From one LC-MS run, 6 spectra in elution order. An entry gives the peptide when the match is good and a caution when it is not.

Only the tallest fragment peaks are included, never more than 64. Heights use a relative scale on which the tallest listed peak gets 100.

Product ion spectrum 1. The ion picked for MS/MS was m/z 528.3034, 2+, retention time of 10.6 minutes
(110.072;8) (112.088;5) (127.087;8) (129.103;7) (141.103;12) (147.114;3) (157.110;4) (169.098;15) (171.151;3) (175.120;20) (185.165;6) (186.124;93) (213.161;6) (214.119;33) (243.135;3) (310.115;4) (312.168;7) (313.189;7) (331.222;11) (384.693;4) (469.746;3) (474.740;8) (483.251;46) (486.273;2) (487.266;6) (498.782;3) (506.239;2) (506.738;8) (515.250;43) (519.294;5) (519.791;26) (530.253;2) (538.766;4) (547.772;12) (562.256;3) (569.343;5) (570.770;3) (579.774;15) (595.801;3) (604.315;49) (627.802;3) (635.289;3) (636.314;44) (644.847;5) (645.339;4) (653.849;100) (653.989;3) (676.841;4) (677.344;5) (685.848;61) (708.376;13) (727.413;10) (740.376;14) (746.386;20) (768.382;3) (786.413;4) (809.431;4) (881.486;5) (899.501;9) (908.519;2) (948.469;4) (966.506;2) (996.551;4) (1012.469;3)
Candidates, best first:
1. RLAVEASPGR	0.90
Elemental formula: C44H78N16O14
Protein: Large ribosomal subunit protein bL9 (rplI, A0A1M6D412)
Measured neutral mass: 1054.592 Da
Fragment annotation: y1 (175.120), y5 (487.266), y8 (786.413), y9 (899.501), b5 (569.343), b7 (727.413), b9 (881.486), y1-18 (157.110), y3-17 (312.168), precursor-18(2+) (519.294), precursor-17(2+) (519.791), immonium R-17 (112.088)

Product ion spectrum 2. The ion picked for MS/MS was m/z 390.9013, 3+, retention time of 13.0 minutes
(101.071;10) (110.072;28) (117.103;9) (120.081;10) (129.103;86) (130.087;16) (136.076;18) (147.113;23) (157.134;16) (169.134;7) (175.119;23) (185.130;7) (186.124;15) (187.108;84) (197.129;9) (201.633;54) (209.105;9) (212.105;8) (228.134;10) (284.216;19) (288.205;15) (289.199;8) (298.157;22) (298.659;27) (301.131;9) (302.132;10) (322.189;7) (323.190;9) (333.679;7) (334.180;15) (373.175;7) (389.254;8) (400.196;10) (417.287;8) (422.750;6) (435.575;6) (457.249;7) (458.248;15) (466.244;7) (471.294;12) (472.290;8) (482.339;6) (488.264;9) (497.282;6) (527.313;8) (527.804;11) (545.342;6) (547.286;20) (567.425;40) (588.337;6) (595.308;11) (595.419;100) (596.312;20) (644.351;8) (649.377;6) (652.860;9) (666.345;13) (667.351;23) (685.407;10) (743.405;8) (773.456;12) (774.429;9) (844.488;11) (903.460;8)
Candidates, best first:
1. VQVADLQAAKK	0.90
Elemental formula: C51H91N15O16
Protein: Anti-sigma-W factor RsiW (SAMN02745219_02079, A0A1M6HQJ3)
Measured neutral mass: 1169.682 Da
Fragment annotation: y1 (147.113), y4 (417.287), y5 (545.342), y7 (773.456), y8 (844.488), y8(2+) (422.750), y9(2+) (472.290), b2 (228.134), y1-18 (129.103), y1-17 (130.087), y10-18(2+) (527.313), y10-17(2+) (527.804), immonium Q (101.071)

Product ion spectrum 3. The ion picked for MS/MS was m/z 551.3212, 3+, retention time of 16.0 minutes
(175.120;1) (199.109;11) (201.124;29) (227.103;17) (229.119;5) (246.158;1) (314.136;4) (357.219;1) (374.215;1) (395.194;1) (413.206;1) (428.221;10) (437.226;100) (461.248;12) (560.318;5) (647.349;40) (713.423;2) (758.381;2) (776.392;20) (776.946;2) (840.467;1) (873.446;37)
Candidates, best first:
1. VGAGLGKAGEVPEAIRK	0.60
Measured neutral mass: 1650.942 Da
Fragment annotation: y6 (713.423), y6(2+) (357.219), y16(2+) (776.946), b10 (840.467)
Likely interfering peptide: DIPESVSQAR, 2+, precursor 551.28. Ions: y1 (175.120), b2 (229.119), y2 (246.158), y3 (374.215), y4 (461.248), y5 (560.318), y6 (647.349), y7 (776.392), y8 (873.446)

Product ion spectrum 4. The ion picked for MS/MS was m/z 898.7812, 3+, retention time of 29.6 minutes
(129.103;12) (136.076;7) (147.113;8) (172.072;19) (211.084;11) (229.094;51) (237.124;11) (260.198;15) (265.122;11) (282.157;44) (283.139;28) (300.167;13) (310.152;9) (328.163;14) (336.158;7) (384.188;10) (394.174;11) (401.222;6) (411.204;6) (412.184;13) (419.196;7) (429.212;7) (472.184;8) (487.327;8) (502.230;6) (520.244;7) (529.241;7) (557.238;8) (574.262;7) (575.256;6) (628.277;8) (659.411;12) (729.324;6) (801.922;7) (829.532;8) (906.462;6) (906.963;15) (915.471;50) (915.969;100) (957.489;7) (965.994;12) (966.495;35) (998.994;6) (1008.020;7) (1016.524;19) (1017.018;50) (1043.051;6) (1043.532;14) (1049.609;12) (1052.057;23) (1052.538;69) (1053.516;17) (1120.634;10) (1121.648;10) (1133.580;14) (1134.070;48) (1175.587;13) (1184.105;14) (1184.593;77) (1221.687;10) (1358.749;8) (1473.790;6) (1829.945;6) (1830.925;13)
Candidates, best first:
1. GNGVTYATTPMGADHTAGYAVTANILK	0.99
Elemental formula: C117H184N32O39S
Measured neutral mass: 2693.322 Da
Fragment annotation: y1 (147.113), y2 (260.198), y4 (487.327), y6 (659.411), y8 (829.532), y10 (1049.609), y11 (1120.634), y12 (1221.687), y13 (1358.749), y14 (1473.790), y18 (1829.945), y18(2+) (915.471), y19(2+) (965.994), y20(2+) (1016.524), y22(2+) (1133.580), y23(2+) (1184.105), b2 (172.072), b3 (229.094), b4 (328.163), b5 (429.212), y1-18 (129.103), y18-18(2+) (906.462), y18-17(2+) (906.963), y19-17(2+) (957.489), y20-17(2+) (1008.020), y21-17(2+) (1043.532), y23-17(2+) (1175.587), b3-18 (211.084), b4-18 (310.152), b5-18 (411.204), b5-17 (412.184), b6-18 (574.262), b6-17 (575.256), a4 (300.167), internal TYA (336.158), immonium Y (136.076), y18(2+) 13C (915.969)

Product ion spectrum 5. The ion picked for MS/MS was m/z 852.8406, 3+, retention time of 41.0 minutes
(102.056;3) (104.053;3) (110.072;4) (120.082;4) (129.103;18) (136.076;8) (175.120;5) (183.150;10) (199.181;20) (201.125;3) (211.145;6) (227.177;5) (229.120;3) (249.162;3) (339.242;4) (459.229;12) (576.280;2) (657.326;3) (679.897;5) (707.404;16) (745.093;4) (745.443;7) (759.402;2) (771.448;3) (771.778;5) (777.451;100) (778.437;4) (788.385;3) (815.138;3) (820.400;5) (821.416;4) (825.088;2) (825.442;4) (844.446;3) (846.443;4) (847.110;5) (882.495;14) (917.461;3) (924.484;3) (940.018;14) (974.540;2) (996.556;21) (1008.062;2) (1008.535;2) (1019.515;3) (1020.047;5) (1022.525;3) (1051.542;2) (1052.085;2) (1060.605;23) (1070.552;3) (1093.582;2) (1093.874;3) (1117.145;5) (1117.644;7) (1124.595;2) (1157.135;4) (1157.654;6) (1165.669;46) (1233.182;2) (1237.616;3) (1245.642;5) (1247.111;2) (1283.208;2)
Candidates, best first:
1. LIPIKLDNYKPLRELVFESLR	0.90
Elemental formula: C120H198N30O31
Protein: DNA-binding transcriptional regulator, GntR family (SAMN02745219_00758, A0A1M6CUF7)
Measured neutral mass: 2555.500 Da
Fragment annotation: y1 (175.120), y11(2+) (679.897), y14(2+) (882.495), y15(2+) (940.018), y16(2+) (996.556), y17(2+) (1060.605), y18(2+) (1117.145), y19(2+) (1165.669), y19(3+) (777.451), b2 (227.177), y8-18 (974.540), y17-17(2+) (1052.085), a2 (199.181), internal PIK (339.242), immonium E (102.056), immonium F (120.082), immonium Y (136.076), y18(2+) 13C (1117.644)

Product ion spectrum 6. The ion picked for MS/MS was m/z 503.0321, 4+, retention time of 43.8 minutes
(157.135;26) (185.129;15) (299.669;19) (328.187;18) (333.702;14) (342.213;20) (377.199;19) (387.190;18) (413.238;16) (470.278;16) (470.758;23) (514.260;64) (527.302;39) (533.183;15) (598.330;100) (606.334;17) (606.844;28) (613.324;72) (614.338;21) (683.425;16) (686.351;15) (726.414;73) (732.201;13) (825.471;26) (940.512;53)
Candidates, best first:
1. AIREQISSALDVIVHMAR	0.99
Elemental formula: C86H149N27O26S
Protein: Type II/IV secretion system protein (SAMN02745219_00117, A0A1M6AE69)
Measured neutral mass: 2008.099 Da
Fragment annotation: y3 (377.199), y4 (514.260), y5 (613.324), y6 (726.414), y7 (825.471), y7(2+) (413.238), y8 (940.512), y8(2+) (470.758), y9(2+) (527.302), y11(2+) (606.334), b2 (185.129), b4 (470.278), b5 (598.330), b5(2+) (299.669), a2 (157.135), internal LDV (328.187), internal SALD (387.190)

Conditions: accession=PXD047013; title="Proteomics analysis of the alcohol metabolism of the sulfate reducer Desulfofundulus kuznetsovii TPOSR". The biological source of the sample is Desulfofundulus sp. TPOSR. The sample: strain: TPOSR (DSM 110707); genome: GCF_011393055.1; material: cells; treatment: lactate (20 mM) as electron donor; time: mid-exponential phase. The peptides come from proteins digested with trypsin. MS instrument: Orbitrap Exploris 480 | fragmentation: HCD.